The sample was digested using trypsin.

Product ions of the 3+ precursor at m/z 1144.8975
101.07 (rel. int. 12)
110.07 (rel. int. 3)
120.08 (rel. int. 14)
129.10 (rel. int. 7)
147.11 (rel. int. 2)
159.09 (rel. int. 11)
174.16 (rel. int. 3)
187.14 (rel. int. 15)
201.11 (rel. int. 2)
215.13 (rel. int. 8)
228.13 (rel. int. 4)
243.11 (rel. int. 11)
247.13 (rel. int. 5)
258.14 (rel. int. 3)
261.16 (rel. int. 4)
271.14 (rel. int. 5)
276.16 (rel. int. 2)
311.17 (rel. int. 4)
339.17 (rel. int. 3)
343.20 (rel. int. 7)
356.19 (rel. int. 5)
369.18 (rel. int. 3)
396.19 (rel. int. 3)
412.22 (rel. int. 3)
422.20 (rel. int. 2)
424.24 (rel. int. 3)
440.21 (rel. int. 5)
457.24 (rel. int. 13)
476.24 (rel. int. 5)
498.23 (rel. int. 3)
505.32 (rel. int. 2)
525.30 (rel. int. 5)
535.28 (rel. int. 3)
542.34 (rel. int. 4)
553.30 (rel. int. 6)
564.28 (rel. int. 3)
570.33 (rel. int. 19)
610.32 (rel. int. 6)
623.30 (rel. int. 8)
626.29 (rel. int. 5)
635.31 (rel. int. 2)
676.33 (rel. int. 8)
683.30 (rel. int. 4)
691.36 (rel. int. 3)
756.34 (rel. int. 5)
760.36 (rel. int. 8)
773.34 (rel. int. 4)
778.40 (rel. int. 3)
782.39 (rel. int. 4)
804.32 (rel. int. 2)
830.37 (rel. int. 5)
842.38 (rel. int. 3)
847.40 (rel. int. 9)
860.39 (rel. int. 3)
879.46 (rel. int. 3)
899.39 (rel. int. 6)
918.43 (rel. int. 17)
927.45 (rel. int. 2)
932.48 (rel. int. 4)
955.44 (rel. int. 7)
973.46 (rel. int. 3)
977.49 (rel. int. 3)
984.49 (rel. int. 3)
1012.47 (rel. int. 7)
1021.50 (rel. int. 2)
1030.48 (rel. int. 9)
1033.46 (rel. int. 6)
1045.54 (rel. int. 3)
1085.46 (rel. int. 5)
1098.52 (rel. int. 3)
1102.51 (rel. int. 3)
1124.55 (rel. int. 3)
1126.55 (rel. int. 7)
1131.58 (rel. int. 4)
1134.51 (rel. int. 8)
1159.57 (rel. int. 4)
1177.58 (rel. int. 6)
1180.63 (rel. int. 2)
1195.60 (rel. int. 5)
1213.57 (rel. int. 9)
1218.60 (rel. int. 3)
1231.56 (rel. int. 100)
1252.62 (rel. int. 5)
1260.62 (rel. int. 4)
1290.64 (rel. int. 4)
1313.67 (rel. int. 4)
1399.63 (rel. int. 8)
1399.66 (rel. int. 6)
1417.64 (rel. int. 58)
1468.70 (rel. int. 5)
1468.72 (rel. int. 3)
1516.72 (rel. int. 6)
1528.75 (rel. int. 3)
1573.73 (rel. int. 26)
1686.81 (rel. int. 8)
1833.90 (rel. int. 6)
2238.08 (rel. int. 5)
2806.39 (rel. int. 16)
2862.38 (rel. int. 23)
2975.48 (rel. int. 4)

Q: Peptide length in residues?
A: 32 amino acid residues.

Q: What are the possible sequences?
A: {"TLQNLGPAAEEAGFSIFLGVWPTDASHFAEEK": "confident"}

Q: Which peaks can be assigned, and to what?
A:
Q immonium: 101.07
H immonium: 110.07
F immonium: 120.08
y1: 147.11
W immonium: 159.09
a2: 187.14
internal NL: 228.13
internal QN: 243.11
y2: 276.16
b3: 343.20
internal LQN: 356.19
internal PAAE: 369.18
b4-17: 440.21
b4: 457.24
y4: 476.24
b5-17: 553.30
b5: 570.33
b6-17: 610.32
y5: 623.30
y6: 760.36
b8-17: 778.40
y7-17: 830.37
y7: 847.40
y8: 918.43
y9: 1033.46
b11: 1124.55
y10: 1134.51
b12-18: 1177.58
b12: 1195.60
y11: 1231.56
b13: 1252.62
y12-18: 1399.63
y12: 1417.64
b15-18: 1468.70
y13: 1516.72
y14: 1573.73
y15: 1686.81
y16: 1833.90
y20: 2238.08

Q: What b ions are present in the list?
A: b3, b4, b5, b11, b12 and b13.

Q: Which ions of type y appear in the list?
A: y1, y2, y4, y5, y6, y7, y8, y9, y10, y11, y12, y13, y14, y15, y16 and y20.

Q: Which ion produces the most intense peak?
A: The peak at m/z 1231.56 is the ion y11, which here means the last 11 residues (PTDASHFAEEK), charge 1+.